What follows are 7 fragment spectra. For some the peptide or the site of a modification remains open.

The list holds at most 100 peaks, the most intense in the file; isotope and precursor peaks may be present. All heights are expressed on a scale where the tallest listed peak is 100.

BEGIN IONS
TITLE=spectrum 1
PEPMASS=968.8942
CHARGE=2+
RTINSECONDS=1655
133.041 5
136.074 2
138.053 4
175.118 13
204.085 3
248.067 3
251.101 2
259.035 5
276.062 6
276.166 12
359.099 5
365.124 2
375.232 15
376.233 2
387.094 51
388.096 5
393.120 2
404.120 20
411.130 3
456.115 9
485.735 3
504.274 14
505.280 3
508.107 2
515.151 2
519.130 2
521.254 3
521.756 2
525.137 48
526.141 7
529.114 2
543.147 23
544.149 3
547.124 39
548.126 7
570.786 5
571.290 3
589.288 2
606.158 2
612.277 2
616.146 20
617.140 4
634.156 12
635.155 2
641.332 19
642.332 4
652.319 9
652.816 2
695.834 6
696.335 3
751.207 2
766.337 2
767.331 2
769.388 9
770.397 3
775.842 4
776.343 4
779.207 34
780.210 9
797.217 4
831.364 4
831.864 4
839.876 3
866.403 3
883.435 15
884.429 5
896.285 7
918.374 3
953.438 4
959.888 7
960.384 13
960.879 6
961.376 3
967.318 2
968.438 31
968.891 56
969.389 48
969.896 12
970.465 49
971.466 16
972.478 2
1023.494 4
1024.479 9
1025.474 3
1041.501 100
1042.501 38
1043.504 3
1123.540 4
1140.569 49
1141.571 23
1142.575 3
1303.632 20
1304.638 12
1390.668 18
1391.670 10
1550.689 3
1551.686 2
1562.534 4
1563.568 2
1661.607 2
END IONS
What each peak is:
175.118 y(1)
276.166 y(2)
375.232 y(3)
504.274 y(4)
641.332 y(5)
769.388 y(6)
883.435 y(7)
485.735 y(8)^2+
1041.501 y(9)
521.254 y(9)^2+
1140.569 y(10)
570.786 y(10)^2+
1303.632 y(11)
652.319 y(11)^2+
1390.668 y(12)
695.834 y(12)^2+
1550.689 y(13)
775.842 y(13)^2+
831.364 y(14)^2+
276.062 b(2)
387.094 b(3)
547.124 b(4)
634.156 b(5)
797.217 b(6)
896.285 b(7)
1661.607 b(14)
866.403 y(7)-17
953.438 y(8)-17
1023.494 y(9)-18
1024.479 y(9)-17
1123.540 y(10)-17
529.114 b(4)-18
616.146 b(5)-18
779.207 b(6)-18
133.041 a(1)
248.067 a(2)
359.099 a(3)
519.130 a(4)
606.158 a(5)
959.888 p-18^2+
960.384 p-17^2+
968.891 p^2+
251.101 int. SY
393.120 int. C[+57.0215]SY-18
411.130 int. C[+57.0215]SY
136.074 Y immonium
376.233 y(3) 13C
388.096 b(3) 13C
505.280 y(4) 13C
521.756 y(9)^2+ 13C
548.126 b(4) 13C
571.290 y(10)^2+ 13C
635.155 b(5) 13C
642.332 y(5) 13C
652.816 y(11)^2+ 13C
696.335 y(12)^2+ 13C
770.397 y(6) 13C
776.343 y(13)^2+ 13C
780.210 b(6)-18 13C
831.864 y(14)^2+ 13C
960.879 p-17^2+ 13C
961.376 p-17^2+ 13C2
969.389 p^2+ 13C
969.896 p^2+ 13C2
1025.474 y(9)-17 13C
1042.501 y(9) 13C
1043.504 y(9) 13C2
1141.571 y(10) 13C
1142.575 y(10) 13C2
1304.638 y(11) 13C
1391.670 y(12) 13C
1551.686 y(13) 13C
Sequence: C[+57.0215]DQ[-17.0265]C[+57.0215]SYVASNQHEVTR
Confidence: moderate

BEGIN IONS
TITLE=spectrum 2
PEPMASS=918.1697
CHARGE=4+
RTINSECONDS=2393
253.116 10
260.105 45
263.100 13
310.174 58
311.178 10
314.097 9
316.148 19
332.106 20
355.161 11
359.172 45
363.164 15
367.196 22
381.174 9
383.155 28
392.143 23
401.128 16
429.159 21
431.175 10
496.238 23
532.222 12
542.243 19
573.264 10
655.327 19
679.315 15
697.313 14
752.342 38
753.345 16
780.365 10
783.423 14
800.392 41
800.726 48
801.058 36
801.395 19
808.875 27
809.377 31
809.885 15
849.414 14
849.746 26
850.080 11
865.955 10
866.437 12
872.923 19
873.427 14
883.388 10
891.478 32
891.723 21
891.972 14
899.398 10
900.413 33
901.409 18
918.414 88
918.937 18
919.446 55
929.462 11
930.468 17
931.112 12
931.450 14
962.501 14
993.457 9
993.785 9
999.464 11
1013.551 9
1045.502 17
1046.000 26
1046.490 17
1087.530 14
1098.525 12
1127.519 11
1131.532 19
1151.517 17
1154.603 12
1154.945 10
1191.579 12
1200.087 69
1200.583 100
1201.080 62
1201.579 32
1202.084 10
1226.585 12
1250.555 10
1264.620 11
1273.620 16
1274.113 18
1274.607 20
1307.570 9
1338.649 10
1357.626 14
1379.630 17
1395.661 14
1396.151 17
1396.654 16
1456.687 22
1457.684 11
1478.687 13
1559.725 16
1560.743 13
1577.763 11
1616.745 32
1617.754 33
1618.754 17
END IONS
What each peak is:
310.174 y(2)
752.342 y(6)
1616.745 y(14)
808.875 y(14)^2+
872.923 y(15)^2+
929.462 y(16)^2+
1200.087 y(21)^2+
800.392 y(21)^3+
1273.620 y(22)^2+
849.414 y(22)^3+
1395.661 y(24)^2+
316.148 b(3)
431.175 b(4)
532.222 b(5)
1191.579 y(21)-17^2+
1264.620 y(22)-18^2+
314.097 int. DDT-18
332.106 int. DDT
392.143 int. FDE
429.159 int. PESD
542.243 int. PESDI
655.327 int. PESDIL
311.178 y(2) 13C
753.345 y(6) 13C
800.726 y(21)^3+ 13C
801.058 y(21)^3+ 13C2
801.395 y(21)^3+ 13C3
809.377 y(14)^2+ 13C
809.885 y(14)^2+ 13C2
849.746 y(22)^3+ 13C
850.080 y(22)^3+ 13C2
873.427 y(15)^2+ 13C
1200.583 y(21)^2+ 13C
1201.080 y(21)^2+ 13C2
1201.579 y(21)^2+ 13C3
1274.113 y(22)^2+ 13C
1274.607 y(22)^2+ 13C2
1396.151 y(24)^2+ 13C
1396.654 y(24)^2+ 13C2
1617.754 y(14) 13C
1618.754 y(14) 13C2
Sequence: SIDDTSNFDEFPESDILKPTVATSNH[+57.0215]PETDYK
Confidence: moderate

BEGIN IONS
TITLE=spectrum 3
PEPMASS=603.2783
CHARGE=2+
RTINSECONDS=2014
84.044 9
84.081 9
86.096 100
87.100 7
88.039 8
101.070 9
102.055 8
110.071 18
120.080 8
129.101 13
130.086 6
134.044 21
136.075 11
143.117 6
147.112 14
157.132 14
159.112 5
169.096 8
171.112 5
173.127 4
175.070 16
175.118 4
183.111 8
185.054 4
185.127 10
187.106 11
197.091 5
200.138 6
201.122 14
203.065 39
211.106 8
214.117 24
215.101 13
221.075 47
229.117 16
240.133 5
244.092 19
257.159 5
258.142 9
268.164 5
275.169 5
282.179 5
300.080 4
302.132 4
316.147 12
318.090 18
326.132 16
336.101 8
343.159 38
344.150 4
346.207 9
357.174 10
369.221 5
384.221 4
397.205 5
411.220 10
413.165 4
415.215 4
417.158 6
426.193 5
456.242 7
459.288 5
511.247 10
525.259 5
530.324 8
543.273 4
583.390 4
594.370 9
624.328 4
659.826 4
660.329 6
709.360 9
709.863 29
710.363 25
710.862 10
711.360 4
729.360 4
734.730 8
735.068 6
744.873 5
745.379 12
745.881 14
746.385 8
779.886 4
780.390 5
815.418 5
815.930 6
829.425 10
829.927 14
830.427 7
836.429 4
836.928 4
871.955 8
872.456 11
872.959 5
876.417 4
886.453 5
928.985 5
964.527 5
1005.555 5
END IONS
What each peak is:
134.044 y(1)
221.075 y(2)
336.101 y(3)
214.117 b(2)
343.159 b(3)
456.242 b(4)
543.273 b(5)
203.065 y(2)-18
318.090 y(3)-18
417.158 y(4)-18
197.091 b(2)-17
326.132 b(3)-17
525.259 b(5)-18
624.328 b(6)-18
302.132 int. VDS
316.147 int. SVE
357.174 int. NEI
415.215 int. SVEV
84.044 E-18 immonium
86.096 L/I immonium
88.039 D immonium
102.055 E immonium
87.100 L/I immonium 13C
Sequence: VNEISVEVDSD
Confidence: very strong

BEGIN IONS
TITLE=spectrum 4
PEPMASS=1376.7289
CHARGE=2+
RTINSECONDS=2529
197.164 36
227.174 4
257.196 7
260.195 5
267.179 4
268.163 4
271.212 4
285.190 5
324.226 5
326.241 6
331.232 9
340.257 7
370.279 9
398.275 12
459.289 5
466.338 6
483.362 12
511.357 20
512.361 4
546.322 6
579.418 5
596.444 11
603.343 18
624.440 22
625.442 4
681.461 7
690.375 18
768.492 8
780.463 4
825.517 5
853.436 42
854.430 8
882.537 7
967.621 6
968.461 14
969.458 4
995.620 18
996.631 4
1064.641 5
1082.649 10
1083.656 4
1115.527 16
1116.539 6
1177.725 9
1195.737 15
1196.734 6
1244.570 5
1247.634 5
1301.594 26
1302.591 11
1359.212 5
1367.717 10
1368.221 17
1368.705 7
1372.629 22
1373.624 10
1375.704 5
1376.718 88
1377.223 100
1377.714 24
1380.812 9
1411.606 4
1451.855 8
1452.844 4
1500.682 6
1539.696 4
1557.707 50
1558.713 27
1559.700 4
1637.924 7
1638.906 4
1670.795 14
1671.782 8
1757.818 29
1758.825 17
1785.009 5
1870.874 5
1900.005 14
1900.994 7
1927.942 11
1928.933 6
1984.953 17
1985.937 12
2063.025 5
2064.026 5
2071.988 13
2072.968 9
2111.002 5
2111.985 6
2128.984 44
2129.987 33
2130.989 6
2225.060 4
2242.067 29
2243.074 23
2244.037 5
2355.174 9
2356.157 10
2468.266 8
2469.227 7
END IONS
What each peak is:
260.195 y(2)
331.232 y(3)
459.289 y(4)
546.322 y(5)
603.343 y(6)
690.375 y(7)
853.436 y(8)
968.461 y(9)
1115.527 y(10)
1244.570 y(11)
1301.594 y(12)
1372.629 y(13)
1500.682 y(14)
1557.707 y(15)
1670.795 y(16)
1757.818 y(17)
1927.942 y(19)
1984.953 y(20)
2071.988 y(21)
2128.984 y(22)
2242.067 y(23)
2355.174 y(24)
2468.266 y(25)
285.190 b(2)
398.275 b(3)
511.357 b(4)
624.440 b(5)
681.461 b(6)
768.492 b(7)
825.517 b(8)
882.537 b(9)
995.620 b(10)
1082.649 b(11)
1195.737 b(12)
1380.812 b(14)
1451.855 b(15)
1637.924 b(17)
1900.005 b(19)
1539.696 y(15)-18
2111.002 y(22)-18
2225.060 y(23)-17
267.179 b(2)-18
268.163 b(2)-17
1064.641 b(11)-18
1177.725 b(12)-18
257.196 a(2)
370.279 a(3)
483.362 a(4)
596.444 a(5)
967.621 a(10)
1367.717 p-18^2+
1376.718 p^2+
227.174 int. LI
326.241 int. VLI
340.257 int. LIL
512.361 b(4) 13C
625.442 b(5) 13C
969.458 y(9) 13C
996.631 b(10) 13C
1083.656 b(11) 13C
1116.539 y(10) 13C
1196.734 b(12) 13C
1302.591 y(12) 13C
1368.221 p-18^2+ 13C
1373.624 y(13) 13C
1377.223 p^2+ 13C
1377.714 p^2+ 13C2
1558.713 y(15) 13C
1758.825 y(17) 13C
1900.994 b(19) 13C
1928.933 y(19) 13C
2129.987 y(22) 13C
2130.989 y(22) 13C2
2243.074 y(23) 13C
2356.157 y(24) 13C
Sequence: [+57.0215]-KVLILGSGGLSIGQAGEFDYSGSQAIK
Confidence: moderate

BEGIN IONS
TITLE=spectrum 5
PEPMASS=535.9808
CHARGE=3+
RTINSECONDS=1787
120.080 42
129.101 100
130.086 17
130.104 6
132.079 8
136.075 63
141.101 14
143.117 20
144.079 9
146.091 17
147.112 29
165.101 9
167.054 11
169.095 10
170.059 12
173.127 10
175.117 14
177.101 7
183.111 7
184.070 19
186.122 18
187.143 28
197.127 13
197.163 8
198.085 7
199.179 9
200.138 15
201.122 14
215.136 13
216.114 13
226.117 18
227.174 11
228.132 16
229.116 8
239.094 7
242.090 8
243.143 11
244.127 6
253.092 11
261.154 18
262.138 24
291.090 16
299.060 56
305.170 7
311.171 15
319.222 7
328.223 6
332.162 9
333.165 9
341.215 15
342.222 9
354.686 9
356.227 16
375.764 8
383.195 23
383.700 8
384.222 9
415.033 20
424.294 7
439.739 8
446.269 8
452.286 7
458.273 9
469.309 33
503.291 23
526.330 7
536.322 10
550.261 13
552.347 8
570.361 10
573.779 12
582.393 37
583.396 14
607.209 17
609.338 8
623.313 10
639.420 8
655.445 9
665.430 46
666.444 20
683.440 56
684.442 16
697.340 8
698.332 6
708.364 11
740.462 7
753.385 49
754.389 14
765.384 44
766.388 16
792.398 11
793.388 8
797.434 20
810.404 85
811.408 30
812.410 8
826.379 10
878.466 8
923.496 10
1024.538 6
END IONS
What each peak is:
147.112 y(1)
261.154 y(2)
753.385 y(5)
810.404 y(6)
1024.538 y(8)
243.143 b(2)
356.227 b(3)
469.309 b(4)
582.393 b(5)
683.440 b(6)
129.101 y(1)-18
130.086 y(1)-17
244.127 y(2)-17
792.398 y(6)-18
226.117 b(2)-17
452.286 b(4)-17
665.430 b(6)-18
655.445 a(6)
328.223 int. LLT
341.215 int. NIL
136.075 Y immonium
130.104 y(1)-18 13C
583.396 b(5) 13C
684.442 b(6) 13C
754.389 y(5) 13C
811.408 y(6) 13C
812.410 y(6) 13C2
Sequence: KNILLTIGSYK[+114.0317]NK
Confidence: strong

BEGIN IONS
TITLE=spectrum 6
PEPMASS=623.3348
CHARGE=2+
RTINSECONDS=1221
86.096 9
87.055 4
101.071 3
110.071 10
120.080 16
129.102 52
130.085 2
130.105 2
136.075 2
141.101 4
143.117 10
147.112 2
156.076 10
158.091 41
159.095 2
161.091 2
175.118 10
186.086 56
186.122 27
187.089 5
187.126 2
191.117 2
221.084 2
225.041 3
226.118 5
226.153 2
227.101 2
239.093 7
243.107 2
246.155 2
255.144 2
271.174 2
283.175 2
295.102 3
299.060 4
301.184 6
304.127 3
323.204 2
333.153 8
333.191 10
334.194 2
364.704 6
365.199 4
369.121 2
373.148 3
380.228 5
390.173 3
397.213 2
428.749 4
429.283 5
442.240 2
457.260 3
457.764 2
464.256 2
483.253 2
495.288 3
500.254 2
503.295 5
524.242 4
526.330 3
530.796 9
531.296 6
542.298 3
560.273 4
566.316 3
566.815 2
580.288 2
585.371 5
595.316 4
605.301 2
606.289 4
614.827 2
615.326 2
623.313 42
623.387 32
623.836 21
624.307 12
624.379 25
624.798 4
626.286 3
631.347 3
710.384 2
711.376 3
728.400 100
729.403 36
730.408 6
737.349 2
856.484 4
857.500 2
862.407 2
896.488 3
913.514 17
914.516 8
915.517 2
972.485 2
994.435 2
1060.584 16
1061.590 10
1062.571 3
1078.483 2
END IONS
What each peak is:
175.118 y(1)
246.155 y(2)
503.295 y(5)
631.347 y(6)
728.400 y(7)
364.704 y(7)^2+
856.484 y(8)
428.749 y(8)^2+
913.514 y(9)
457.260 y(9)^2+
1060.584 y(10)
530.796 y(10)^2+
566.316 y(11)^2+
186.086 b(2)
333.153 b(3)
390.173 b(4)
710.384 y(7)-18
711.376 y(7)-17
896.488 y(9)-17
500.254 b(5)-18
87.055 a(1)
158.091 a(2)
614.827 p-17^2+
186.122 int. GK
226.118 int. PQ
226.153 int. KP
283.175 int. GKP
333.191 int. FGK
483.253 int. PQGTV
101.071 Q immonium
120.080 F immonium
159.095 a(2) 13C
187.089 b(2) 13C
187.126 int. GK 13C
334.194 int. FGK 13C
457.764 y(9)^2+ 13C
531.296 y(10)^2+ 13C
566.815 y(11)^2+ 13C
615.326 p-17^2+ 13C
729.403 y(7) 13C
730.408 y(7) 13C2
914.516 y(9) 13C
915.517 y(9) 13C2
1061.590 y(10) 13C
Sequence: [+57.0215]-GAFGKPQGTVAR
Confidence: strong

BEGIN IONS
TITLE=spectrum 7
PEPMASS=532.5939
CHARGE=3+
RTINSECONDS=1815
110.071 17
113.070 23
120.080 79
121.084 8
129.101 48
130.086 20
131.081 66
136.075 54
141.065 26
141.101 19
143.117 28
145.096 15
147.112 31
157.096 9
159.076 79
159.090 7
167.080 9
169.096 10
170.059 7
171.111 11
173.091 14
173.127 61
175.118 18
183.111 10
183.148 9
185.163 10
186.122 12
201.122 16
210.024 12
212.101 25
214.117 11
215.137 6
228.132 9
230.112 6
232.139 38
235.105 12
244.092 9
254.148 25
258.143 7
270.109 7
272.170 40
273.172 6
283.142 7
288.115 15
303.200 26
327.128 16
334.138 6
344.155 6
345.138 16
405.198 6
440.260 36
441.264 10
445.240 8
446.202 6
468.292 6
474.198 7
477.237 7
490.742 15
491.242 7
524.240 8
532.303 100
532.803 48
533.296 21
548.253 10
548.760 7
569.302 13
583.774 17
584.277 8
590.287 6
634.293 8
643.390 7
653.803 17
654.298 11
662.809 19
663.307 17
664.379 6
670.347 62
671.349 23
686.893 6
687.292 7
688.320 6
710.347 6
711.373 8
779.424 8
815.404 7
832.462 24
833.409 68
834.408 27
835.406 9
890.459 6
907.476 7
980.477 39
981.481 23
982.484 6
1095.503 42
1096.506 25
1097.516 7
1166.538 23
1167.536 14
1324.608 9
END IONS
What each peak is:
147.112 y(1)
303.200 y(3)
440.260 y(4)
569.302 y(5)
670.347 y(6)
833.409 y(7)
980.477 y(8)
490.742 y(8)^2+
1095.503 y(9)
548.253 y(9)^2+
1166.538 y(10)
583.774 y(10)^2+
634.293 y(11)^2+
1324.608 y(12)
662.809 y(12)^2+
159.076 b(2)
129.101 y(1)-18
130.086 y(1)-17
815.404 y(7)-18
653.803 y(12)-18^2+
710.347 y(13)-18^2+
141.065 b(2)-18
254.148 b(3)-18
131.081 a(2)
143.117 int. LG-28
145.096 int. TA-28
157.096 int. GV
171.111 int. LG
173.091 int. TA
173.127 int. SL-28
183.111 int. SL-18
201.122 int. SL
212.101 int. GTA-18
230.112 int. GTA
258.143 int. SLG
270.109 int. TAD-18
288.115 int. TAD
334.138 int. ADF
345.138 int. GTAD
110.071 H immonium
120.080 F immonium
136.075 Y immonium
121.084 F immonium 13C
441.264 y(4) 13C
491.242 y(8)^2+ 13C
584.277 y(10)^2+ 13C
654.298 y(12)-18^2+ 13C
663.307 y(12)^2+ 13C
671.349 y(6) 13C
834.408 y(7) 13C
835.406 y(7) 13C2
981.481 y(8) 13C
982.484 y(8) 13C2
1096.506 y(9) 13C
1097.516 y(9) 13C2
1167.536 y(10) 13C
Sequence: ASLGTADFYTEHGVK
Confidence: very strong

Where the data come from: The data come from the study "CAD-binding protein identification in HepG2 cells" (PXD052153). The sample derives from Homo sapiens. Experimental condition: strain: HepG2; material: cell lysate; genotype: stable expression of FLAG-tagged CAD; treatment: pull-down with bait FLAG-CAD; extract: anti-FLAG M2 affinity purification, on-bead tryptic digest. The protease here was trypsin. Recorded with HCD fragmentation (instrument: Q Exactive).